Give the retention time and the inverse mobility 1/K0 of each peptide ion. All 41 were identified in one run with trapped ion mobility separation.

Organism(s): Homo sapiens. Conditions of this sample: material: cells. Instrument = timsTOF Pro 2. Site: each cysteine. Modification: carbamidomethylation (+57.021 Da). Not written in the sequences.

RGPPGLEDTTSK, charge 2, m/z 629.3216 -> 1/K0 0.905, RT 34.6 min
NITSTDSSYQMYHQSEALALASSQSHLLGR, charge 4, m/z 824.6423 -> 1/K0 1.031, RT 89.4 min
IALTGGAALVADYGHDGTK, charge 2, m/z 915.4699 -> 1/K0 1.225, RT 75.5 min
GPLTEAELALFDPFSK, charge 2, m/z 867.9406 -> 1/K0 1.074, RT 110.9 min
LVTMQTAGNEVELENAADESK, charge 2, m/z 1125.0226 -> 1/K0 1.184, RT 76.0 min
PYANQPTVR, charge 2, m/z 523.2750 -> 1/K0 0.853, RT 35.1 min
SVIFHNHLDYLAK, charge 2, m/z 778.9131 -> 1/K0 1.040, RT 62.5 min
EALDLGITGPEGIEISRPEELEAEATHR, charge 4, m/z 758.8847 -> 1/K0 0.984, RT 94.4 min
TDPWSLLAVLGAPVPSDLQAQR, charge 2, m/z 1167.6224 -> 1/K0 1.239, RT 115.3 min
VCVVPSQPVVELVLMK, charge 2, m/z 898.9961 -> 1/K0 1.103, RT 103.3 min
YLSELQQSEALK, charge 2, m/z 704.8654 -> 1/K0 0.968, RT 63.4 min
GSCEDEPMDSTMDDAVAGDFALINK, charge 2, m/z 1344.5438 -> 1/K0 1.327, RT 100.6 min
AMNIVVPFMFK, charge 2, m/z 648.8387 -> 1/K0 0.913, RT 104.1 min
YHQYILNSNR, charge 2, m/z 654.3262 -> 1/K0 0.920, RT 40.0 min
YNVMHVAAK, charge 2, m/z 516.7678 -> 1/K0 0.836, RT 38.7 min
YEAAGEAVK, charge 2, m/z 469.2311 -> 1/K0 0.794, RT 33.2 min
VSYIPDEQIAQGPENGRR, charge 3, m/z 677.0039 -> 1/K0 0.921, RT 61.9 min
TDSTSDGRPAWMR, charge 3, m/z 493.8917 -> 1/K0 0.782, RT 47.1 min
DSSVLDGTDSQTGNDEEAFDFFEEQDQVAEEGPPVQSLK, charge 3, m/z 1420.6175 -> 1/K0 1.177, RT 107.5 min
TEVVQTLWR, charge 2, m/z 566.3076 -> 1/K0 0.867, RT 71.0 min
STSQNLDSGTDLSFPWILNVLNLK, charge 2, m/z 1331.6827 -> 1/K0 1.356, RT 118.5 min
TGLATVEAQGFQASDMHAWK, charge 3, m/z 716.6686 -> 1/K0 0.946, RT 83.4 min
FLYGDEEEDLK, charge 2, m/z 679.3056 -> 1/K0 0.965, RT 68.9 min
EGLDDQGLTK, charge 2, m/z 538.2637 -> 1/K0 0.845, RT 45.0 min
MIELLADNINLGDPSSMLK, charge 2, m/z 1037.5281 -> 1/K0 1.167, RT 107.7 min
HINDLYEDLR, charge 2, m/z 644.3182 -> 1/K0 0.958, RT 62.4 min
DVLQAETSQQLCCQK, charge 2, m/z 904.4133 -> 1/K0 1.078, RT 60.4 min
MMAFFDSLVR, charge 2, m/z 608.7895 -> 1/K0 0.899, RT 99.5 min
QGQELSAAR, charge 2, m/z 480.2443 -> 1/K0 0.780, RT 13.5 min
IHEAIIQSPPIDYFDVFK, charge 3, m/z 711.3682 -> 1/K0 0.888, RT 103.7 min
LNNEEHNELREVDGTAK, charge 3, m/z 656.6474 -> 1/K0 0.873, RT 40.0 min
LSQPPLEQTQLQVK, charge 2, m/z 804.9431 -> 1/K0 1.049, RT 66.6 min
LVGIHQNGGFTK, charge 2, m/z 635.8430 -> 1/K0 0.922, RT 43.9 min
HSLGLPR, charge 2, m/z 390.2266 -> 1/K0 0.720, RT 40.5 min
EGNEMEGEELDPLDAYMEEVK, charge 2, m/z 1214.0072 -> 1/K0 1.265, RT 103.3 min
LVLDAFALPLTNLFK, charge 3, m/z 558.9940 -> 1/K0 0.891, RT 117.5 min
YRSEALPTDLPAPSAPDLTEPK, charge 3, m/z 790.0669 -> 1/K0 0.908, RT 83.0 min
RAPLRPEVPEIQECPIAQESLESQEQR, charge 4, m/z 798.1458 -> 1/K0 0.844, RT 79.9 min
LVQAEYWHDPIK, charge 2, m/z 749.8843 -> 1/K0 1.030, RT 67.9 min
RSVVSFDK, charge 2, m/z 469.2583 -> 1/K0 0.791, RT 35.9 min
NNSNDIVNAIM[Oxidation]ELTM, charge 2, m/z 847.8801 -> 1/K0 1.032, RT 112.9 min